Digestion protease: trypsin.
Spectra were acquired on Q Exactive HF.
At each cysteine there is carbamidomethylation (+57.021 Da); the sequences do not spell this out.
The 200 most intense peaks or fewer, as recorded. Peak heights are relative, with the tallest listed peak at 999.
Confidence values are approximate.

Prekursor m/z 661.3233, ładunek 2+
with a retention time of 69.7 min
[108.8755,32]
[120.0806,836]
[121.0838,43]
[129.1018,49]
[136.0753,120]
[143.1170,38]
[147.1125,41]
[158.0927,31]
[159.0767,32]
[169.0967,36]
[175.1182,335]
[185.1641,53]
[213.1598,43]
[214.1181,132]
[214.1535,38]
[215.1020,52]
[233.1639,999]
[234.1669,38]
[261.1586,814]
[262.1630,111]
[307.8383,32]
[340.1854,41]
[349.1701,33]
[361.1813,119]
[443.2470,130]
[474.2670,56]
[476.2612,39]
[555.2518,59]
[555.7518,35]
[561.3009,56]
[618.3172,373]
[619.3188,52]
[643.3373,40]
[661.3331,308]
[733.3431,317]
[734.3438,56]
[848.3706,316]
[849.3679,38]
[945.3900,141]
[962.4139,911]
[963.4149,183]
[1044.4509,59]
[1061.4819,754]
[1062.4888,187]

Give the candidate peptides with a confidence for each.
1. FLVNDDGSLGER: 99%

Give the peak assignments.
imm(F): 120.0806
imm(F) isotope: 121.0838
y1-NH3: 158.0927
y1: 175.1182
internal LV-CO: 185.1641
internal LV: 213.1598
internal VN: 214.1181
a2: 233.1639
a2 isotope: 234.1669
b2: 261.1586
b2 isotope: 262.1630
y3: 361.1813
b4: 474.2670
y5: 561.3009
y6: 618.3172
y6 isotope: 619.3188
y7: 733.3431
y7 isotope: 734.3438
b8: 848.3706
b8 isotope: 849.3679
y9-NH3: 945.3900
y9: 962.4139
y9 isotope: 963.4149
y10-NH3: 1044.4509
y10: 1061.4819
y10 isotope: 1062.4888

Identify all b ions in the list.
b2, b4 and b8.

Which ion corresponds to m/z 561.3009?
The ion y5 gives the peak at m/z 561.3009; it corresponds to the last 5 residues (SLGER), charge 1+.

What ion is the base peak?
The peak at m/z 233.1639 comes from a2, that is, the first 2 residues (FL), charge 1+, minus CO.